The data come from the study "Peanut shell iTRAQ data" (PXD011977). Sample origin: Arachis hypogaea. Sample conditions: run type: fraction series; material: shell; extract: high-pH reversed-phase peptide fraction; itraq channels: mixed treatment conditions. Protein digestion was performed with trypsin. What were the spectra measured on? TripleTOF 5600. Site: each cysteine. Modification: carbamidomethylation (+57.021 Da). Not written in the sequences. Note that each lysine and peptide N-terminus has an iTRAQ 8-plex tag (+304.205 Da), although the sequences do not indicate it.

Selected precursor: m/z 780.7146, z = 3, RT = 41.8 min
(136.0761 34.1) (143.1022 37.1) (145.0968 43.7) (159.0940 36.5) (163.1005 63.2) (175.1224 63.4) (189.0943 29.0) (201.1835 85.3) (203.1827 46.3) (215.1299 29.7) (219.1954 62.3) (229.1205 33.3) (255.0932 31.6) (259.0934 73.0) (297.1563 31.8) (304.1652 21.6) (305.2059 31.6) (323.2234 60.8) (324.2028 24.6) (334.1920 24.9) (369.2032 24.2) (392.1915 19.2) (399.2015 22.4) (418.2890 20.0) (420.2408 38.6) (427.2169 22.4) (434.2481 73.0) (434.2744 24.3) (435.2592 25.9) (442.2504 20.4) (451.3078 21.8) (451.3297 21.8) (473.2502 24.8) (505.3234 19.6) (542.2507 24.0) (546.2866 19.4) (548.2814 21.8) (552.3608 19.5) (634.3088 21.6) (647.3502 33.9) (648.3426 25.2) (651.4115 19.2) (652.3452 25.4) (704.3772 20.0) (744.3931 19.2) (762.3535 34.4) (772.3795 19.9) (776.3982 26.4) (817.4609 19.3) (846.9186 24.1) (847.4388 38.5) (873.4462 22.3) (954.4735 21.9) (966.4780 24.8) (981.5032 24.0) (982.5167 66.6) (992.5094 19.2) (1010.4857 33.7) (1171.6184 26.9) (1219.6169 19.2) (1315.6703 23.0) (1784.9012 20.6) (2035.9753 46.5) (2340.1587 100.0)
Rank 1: EVDWSSPPRPLSEFFSR (confidence 90%)
PTMs: only the fixed ones
Share of listed intensity explained: 30%
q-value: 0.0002
Observed mass: 2339.122 Da
Fragment ions:
(136.0761 34.1)[none] (143.1022 37.1)[none] (145.0968 43.7)[none] (159.0940 36.5)[imm W] (163.1005 63.2)[none] (175.1224 63.4)[y1] (189.0943 29.0)[none] (201.1835 85.3)[none] (203.1827 46.3)[none] (215.1299 29.7)[none] (219.1954 62.3)[none] (229.1205 33.3)[none] (255.0932 31.6)[none] (259.0934 73.0)[none] (297.1563 31.8)[none] (304.1652 21.6)[none] (305.2059 31.6)[intact tag] (323.2234 60.8)[none] (324.2028 24.6)[none] (334.1920 24.9)[none] (369.2032 24.2)[none] (392.1915 19.2)[y3-NH3] (399.2015 22.4)[none] (418.2890 20.0)[none] (420.2408 38.6)[none] (427.2169 22.4)[int. PLSE] (434.2481 73.0)[b1] (434.2744 24.3)[none] (435.2592 25.9)[b1+i] (442.2504 20.4)[none] (451.3078 21.8)[none] (451.3297 21.8)[none] (473.2502 24.8)[none] (505.3234 19.6)[a2] (542.2507 24.0)[none] (546.2866 19.4)[none] (548.2814 21.8)[none] (552.3608 19.5)[none] (634.3088 21.6)[none] (647.3502 33.9)[none] (648.3426 25.2)[b3] (651.4115 19.2)[none] (652.3452 25.4)[none] (704.3772 20.0)[none] (744.3931 19.2)[none] (762.3535 34.4)[none] (772.3795 19.9)[y6] (776.3982 26.4)[b11-NH3(2+)] (817.4609 19.3)[none] (846.9186 24.1)[y14(2+)] (847.4388 38.5)[none] (873.4462 22.3)[none] (954.4735 21.9)[none] (966.4780 24.8)[b14(2+)] (981.5032 24.0)[none] (982.5167 66.6)[y8] (992.5094 19.2)[none] (1010.4857 33.7)[none] (1171.6184 26.9)[none] (1219.6169 19.2)[none] (1315.6703 23.0)[y11-NH3] (1784.9012 20.6)[b13] (2035.9753 46.5)[none] (2340.1587 100.0)[prec]